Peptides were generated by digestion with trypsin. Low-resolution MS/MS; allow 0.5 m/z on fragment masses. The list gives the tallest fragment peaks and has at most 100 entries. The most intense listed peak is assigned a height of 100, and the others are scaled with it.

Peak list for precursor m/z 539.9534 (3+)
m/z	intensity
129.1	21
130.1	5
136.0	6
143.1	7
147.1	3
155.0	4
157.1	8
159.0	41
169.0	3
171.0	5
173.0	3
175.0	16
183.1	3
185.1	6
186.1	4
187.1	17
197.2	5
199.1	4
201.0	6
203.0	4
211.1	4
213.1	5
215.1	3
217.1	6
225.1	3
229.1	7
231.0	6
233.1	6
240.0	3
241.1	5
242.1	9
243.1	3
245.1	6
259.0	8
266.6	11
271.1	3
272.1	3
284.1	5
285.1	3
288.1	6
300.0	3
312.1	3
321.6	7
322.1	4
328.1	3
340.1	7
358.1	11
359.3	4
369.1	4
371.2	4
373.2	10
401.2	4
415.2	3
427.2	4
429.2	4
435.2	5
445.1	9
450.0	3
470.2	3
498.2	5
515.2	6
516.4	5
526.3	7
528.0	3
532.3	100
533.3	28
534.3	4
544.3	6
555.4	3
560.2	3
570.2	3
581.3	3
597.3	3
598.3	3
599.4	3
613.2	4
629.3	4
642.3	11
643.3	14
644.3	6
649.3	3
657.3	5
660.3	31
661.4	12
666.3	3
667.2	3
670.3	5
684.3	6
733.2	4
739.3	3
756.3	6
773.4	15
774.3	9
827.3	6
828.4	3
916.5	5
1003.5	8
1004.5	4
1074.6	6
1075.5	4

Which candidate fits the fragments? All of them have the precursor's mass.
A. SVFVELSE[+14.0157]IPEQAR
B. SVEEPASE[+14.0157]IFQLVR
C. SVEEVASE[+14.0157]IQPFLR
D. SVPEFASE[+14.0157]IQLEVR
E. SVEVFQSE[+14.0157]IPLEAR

Option C. Looking at matched b and y ions, we get 3 for A, 5 for B, 13 for C, 7 for D and 4 for E.

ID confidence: 90%
Annotation: 532.3: y4, 159.0: a2, 660.3: y5, 533.3: y4 M+1, 187.1: b2, 175.0: y1, 773.4: y6, 661.4: y5 M+1, 642.3: y5-H2O, 266.6: y4++, 774.3: y6 M+1, 445.1: b4, 1003.5: y8, 157.1: y1-H2O, 544.3: b5, 1074.6: y9, 916.5: y7, 435.2: y3, 1004.5: y8 M+1, 1075.5: y9 M+1, 169.0: b2-H2O, 271.1: y2-NH3